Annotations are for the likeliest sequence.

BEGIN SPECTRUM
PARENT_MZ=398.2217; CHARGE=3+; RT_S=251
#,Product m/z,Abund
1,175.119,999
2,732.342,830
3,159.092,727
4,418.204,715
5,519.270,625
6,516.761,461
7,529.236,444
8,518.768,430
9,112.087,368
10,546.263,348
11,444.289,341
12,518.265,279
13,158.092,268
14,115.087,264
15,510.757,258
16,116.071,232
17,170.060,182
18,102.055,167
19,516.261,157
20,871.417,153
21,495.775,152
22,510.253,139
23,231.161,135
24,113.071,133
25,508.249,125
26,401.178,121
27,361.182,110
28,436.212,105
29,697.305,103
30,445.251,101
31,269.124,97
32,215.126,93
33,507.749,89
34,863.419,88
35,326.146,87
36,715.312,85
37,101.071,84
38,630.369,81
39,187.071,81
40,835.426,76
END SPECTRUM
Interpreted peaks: {"101.071": "imm(Q)", "102.055": "imm(E)", "112.087": "imm(R-NH3)", "158.092": "y1-NH3", "159.092": "imm(W)", "175.119": "y1", "187.071": "int. GE", "231.161": "b1++", "361.182": "y3", "401.178": "y4-NH3", "418.204": "y4", "445.251": "b5++", "529.236": "y5-NH3", "546.263": "y5", "630.369": "b2-NH3", "715.312": "y6-NH3", "732.342": "y6"}
Leading candidate: (+304.21)-RWQGGER, probability 0.99
Calculated monoisotopic mass: 1191.6433 Da | Mass error: -0.1 ppm | Explained intensity: 55% | Bonds covered: 6 of 6 | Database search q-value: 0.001 | Source protein: Scaffold attachment factor B1 (Safb, D3YXK2) | Position in protein: 870-876 | Organism: Mus musculus | Measured neutral mass: 1191.643 Da | Residues the ladder does not order: none

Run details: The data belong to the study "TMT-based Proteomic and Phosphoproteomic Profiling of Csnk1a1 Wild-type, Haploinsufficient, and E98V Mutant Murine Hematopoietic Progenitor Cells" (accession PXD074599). The biological material was derived from Mus musculus. The sample: material: hematopoietic progenitor cells; extract: total proteome; mixed genotypes: Csnk1a1 wild type, heterozygous floxed, haploinsufficient, E98V mutant; fraction: 28. Proteolysis: trypsin. Instrument: Orbitrap Exploris 480; fragmentation: HCD.